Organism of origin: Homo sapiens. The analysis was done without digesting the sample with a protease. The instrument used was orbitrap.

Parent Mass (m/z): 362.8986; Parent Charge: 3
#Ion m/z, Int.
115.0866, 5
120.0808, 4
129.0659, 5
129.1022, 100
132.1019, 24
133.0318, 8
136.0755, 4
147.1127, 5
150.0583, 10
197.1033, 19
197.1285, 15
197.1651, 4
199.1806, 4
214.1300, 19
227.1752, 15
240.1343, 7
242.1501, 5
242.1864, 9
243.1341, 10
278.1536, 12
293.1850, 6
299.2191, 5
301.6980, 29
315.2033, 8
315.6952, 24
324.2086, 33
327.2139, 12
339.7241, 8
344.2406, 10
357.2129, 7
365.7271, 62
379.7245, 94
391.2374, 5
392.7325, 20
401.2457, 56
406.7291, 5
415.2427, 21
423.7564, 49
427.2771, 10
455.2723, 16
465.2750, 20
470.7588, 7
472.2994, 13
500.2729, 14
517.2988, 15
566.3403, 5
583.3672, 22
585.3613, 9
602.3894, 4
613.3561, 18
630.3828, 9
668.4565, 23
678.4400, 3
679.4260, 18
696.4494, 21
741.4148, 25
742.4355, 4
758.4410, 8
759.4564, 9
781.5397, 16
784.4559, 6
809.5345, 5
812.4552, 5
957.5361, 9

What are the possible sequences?
GRLQKLLKM
ID confidence: almost certain

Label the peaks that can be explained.
a6 (668.46) | b5 (583.37) | b6 (696.45) | b2-NH3 (197.10) | b2 (214.13) | b6-NH3 (679.43) | b4 (455.27) | a7 (781.54) | y2 (278.15) | b3 (327.21) | y1 (150.06) | a4 (427.28) | b6-H2O^2 (339.72) | a3 (299.22) | y3 (391.24) | b7 (809.53) | b5-NH3 (566.34) | b6-H2O (678.44)

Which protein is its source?
Thioredoxin reductase 1, cytoplasmic (TXNRD1, Q16881), residues 143 to 151.

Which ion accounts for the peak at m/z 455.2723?
m/z 455.2723 corresponds to b4, i.e. the first 4 residues (GRLQ), charge 1+.

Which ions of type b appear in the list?
b2, b3, b4, b5, b6 and b7.

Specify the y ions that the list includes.
y1, y2 and y3.